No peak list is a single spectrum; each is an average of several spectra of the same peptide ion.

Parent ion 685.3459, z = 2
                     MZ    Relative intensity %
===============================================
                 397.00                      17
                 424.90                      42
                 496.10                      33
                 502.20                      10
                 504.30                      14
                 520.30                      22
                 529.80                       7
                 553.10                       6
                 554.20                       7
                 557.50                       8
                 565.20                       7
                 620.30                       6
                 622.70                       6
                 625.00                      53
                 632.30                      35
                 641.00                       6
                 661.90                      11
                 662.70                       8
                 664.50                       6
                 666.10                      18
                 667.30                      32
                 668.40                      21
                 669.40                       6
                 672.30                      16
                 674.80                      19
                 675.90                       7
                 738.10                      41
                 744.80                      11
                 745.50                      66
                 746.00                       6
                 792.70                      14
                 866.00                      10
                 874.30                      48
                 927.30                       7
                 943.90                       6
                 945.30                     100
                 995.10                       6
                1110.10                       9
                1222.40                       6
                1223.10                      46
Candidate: Q[Gln->pyro-Glu]EAIAEIQDEIK
Confidence: 0.99
Modified residues: cyclisation to pyroglutamate on Q1
Elemental formula: C59H96N14O23
Intensity explained: 61%
From protein: 4-amino-5-hydroxymethyl-2-methylpyrimidine phosphate synthase (nmt1, P36597)
Taxon: Schizosaccharomyces pombe
Residues whose order the peaks leave open: Q1-E2, D9-E10, I11-K12
Fragment matches: 397.00 -> a4 | 424.90 -> b4 | 496.10 -> b5 | 504.30 -> y4 | 529.80 -> y9(2+) | 565.20 -> y10(2+) | 625.00 -> b6 | 632.30 -> y5 | 738.10 -> b7 | 745.50 -> y6 | 866.00 -> b8 | 874.30 -> y7 | 927.30 -> y8-H2O | 945.30 -> y8 | 1110.10 -> b10

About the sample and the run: The sample was prepared from Schizosaccharomyces pombe. Ions fragmented via CID. Fragment tolerance: 0.5 m/z.